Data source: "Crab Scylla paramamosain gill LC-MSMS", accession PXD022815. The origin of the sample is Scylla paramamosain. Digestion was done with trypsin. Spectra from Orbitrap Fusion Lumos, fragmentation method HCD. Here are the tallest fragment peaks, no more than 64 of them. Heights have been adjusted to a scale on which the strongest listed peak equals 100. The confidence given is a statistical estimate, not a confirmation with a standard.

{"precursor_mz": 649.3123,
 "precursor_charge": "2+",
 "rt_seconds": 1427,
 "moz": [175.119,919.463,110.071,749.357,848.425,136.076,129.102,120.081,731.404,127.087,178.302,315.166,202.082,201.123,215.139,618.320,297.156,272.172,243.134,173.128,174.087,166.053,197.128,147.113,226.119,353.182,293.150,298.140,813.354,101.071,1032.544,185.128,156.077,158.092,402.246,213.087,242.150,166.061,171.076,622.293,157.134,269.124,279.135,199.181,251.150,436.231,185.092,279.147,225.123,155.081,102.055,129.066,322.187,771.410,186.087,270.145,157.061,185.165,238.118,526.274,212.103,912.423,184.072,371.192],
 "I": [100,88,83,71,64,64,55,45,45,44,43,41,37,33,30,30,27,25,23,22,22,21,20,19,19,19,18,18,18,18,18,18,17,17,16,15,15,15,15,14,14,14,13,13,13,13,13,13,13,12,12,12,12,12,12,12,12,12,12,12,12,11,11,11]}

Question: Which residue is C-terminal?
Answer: R (arginine).

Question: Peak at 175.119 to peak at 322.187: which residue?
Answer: The residue mass of phenylalanine (F) is 147.068, which matches the gap of 147.068.

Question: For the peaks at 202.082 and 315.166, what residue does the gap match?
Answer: The gap is 113.084, which matches leucine or isoleucine (L/I), residue mass 113.084.

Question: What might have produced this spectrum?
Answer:
1. NSLAVTM[Oxidation]ENFR 99%

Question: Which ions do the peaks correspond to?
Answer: 102.06 Imm-E | 120.08 Imm-F | 158.09 y1-NH3 | 174.09 a2 | 175.12 y1 | 184.07 b2-H2O | 202.08 b2 | 297.16 b3-H2O | 298.14 b3-NH3 | 315.17 b3 | 322.19 y2 | 436.23 y3 | 749.36 y6-CH4SO | 813.35 y6 | 848.43 y7-CH4SO | 912.42 y7 | 919.46 y8-CH4SO | 1032.54 y9-CH4SO

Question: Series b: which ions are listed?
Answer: b2 and b3.